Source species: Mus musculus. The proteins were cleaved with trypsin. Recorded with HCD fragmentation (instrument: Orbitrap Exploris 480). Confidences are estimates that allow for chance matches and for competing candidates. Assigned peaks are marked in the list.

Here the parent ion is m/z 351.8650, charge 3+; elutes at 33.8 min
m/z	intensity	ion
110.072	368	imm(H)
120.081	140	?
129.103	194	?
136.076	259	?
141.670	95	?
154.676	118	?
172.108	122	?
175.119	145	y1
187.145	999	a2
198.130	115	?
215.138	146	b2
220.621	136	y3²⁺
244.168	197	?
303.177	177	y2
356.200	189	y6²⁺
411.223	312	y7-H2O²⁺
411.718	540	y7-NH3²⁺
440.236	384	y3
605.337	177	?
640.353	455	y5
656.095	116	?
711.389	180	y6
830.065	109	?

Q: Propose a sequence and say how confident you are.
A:
1. TLQASLHQR - 99%

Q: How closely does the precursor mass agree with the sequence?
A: m/z (calc) = 351.8648; error = +0.5 ppm.